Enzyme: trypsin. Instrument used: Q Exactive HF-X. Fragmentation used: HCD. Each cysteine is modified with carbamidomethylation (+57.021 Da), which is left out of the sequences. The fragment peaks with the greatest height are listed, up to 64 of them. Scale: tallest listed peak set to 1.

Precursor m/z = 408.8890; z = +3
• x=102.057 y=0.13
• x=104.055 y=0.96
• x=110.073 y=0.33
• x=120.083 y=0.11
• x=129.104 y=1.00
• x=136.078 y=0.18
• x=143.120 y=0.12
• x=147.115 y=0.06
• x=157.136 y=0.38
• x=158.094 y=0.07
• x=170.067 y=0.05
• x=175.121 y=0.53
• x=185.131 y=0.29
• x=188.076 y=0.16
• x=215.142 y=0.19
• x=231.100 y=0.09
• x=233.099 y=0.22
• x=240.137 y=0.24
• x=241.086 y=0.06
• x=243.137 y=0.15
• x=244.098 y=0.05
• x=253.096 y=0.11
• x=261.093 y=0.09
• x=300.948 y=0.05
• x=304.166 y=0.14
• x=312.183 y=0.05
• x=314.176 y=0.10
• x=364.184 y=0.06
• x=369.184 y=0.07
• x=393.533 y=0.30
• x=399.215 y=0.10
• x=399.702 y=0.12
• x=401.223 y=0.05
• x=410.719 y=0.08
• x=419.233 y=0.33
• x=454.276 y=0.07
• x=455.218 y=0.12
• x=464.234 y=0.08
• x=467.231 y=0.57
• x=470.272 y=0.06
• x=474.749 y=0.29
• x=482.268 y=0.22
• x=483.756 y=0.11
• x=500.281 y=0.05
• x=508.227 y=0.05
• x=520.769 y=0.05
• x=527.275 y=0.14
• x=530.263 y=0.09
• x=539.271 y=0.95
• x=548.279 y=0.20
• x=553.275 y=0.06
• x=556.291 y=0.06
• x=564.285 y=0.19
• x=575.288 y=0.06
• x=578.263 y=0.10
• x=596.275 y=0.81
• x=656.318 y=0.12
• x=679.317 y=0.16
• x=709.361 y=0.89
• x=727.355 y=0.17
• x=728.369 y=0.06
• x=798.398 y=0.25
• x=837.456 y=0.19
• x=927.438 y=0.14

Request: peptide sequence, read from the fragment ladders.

Precursor: m/z 408.8890; charge: 3+; neutral mass: 1223.645 Da.

Reading from the C-terminal end, the y series starts at water plus a proton (19.018):
y1 175.121: +156.103 = R
y2 312.183: +137.062 = H
y3 399.215: +87.032 = S
y4 527.275: +128.060 = Q
y5 656.318: +129.043 = E
y6 727.355: +71.037 = A
y7 798.398: +71.043 = A
y8 927.438: +129.040 = E
Going from the last y ion to the whole peptide (MH+): 297.21 = residues not identified by this step

Sequence with mass gaps: (297.21 Da)EAAEQSHR.

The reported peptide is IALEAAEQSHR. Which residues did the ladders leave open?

IAL accounts for the 297.21 gap (calc. 297.205).
Total: 1223.626 Da calculated, 1223.645 Da from the precursor.

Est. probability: 0.99
Peak labels: 102.057 (imm E), 110.073 (imm H), 157.136 (a2), 158.094 (y1-NH3), 175.121 (y1), 185.131 (b2), 312.183 (y2), 314.176 (int. ALE), 364.184 (y6(2+)), 399.215 (y3), 399.702 (y7(2+)), 455.218 (y8-H2O(2+)), 520.769 (y9(2+)), 527.275 (y4), 556.291 (y10(2+)), 656.318 (y5), 727.355 (y6), 798.398 (y7), 927.438 (y8)
Probably co-isolated: MEEKLEYER (3+), giving 261.093 (b2), 304.166 (y2), 467.231 (y3), 596.275 (y4), 709.361 (y5), 837.456 (y6)